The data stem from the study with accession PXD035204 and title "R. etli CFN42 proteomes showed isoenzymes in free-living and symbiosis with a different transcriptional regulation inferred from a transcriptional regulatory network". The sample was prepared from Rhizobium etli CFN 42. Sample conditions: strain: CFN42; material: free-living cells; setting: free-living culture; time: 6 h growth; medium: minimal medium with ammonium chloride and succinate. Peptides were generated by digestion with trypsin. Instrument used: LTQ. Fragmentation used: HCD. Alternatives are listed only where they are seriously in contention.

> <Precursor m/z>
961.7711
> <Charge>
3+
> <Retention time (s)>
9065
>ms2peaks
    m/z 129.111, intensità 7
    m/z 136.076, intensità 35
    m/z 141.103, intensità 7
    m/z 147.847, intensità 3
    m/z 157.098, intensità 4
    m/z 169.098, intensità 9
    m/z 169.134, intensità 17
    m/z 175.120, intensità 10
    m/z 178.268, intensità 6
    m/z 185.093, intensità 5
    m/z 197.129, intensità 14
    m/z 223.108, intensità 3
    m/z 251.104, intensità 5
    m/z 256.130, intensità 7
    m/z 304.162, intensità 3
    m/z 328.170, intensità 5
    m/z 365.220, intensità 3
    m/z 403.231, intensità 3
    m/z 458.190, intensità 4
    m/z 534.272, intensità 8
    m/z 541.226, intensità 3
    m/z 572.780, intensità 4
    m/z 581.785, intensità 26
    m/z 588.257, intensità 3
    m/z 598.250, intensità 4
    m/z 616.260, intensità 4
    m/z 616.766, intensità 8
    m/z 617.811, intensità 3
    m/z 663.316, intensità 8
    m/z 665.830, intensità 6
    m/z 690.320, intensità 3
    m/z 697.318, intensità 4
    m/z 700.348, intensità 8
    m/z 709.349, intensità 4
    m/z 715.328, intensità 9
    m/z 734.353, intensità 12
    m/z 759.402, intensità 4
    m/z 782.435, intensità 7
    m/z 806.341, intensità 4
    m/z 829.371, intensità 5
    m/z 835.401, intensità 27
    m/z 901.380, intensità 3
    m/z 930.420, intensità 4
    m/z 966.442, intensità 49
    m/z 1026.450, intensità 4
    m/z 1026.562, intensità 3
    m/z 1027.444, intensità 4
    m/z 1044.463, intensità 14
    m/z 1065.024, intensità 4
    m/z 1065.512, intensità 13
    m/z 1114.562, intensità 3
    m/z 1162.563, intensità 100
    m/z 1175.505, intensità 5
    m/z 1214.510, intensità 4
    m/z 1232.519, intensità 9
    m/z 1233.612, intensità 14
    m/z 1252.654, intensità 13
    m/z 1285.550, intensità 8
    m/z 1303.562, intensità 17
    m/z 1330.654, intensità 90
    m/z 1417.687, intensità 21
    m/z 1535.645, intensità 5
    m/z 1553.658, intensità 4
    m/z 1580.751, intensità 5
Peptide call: VGEGDTGVNTGGMGAYSPAPVMTAEMVER
Estimated probability: 0.99
Modifications: none
Formula: C119H191N33O44S3
Monoisotopic mass: 2882.2885 Da
Error: +1.0 ppm
Matched intensity: 90%
Cleavages seen: 23 of 28
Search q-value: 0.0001
Protein: Phosphoribosylamine--glycine ligase (purD, Q2KBT9)
Annotated peaks:
136.076 → Imm-Y
141.103 → internal PA-CO
157.098 → b2
169.098 → internal PA
169.134 → internal PV-CO
175.120 → y1
185.093 → internal SP
197.129 → internal PV
223.108 → internal YS-CO
251.104 → internal YS
256.130 → internal SPA
304.162 → y2
328.170 → internal PVM
365.220 → internal PAPV
403.231 → y3
458.190 → b5
534.272 → y4
541.226 → b6-H2O
572.780 → y10-H2O++
581.785 → y10++
598.250 → b7-H2O
616.260 → b7
663.316 → y5
665.830 → y12++
697.318 → b8-H2O
700.348 → y13-H2O++
709.349 → y13++
715.328 → b8
734.353 → y6
829.371 → b9
835.401 → y7
930.420 → b10
966.442 → y8
1026.450 → b12-H2O
1027.444 → b12-NH3
1044.463 → b12
1065.512 → y9
1162.563 → y10
1175.505 → b13
1214.510 → b14-H2O
1232.519 → b14
1233.612 → y11
1285.550 → b15-H2O
1303.562 → b15
1330.654 → y12
1417.687 → y13
1535.645 → b17-H2O
1553.658 → b17
1580.751 → y14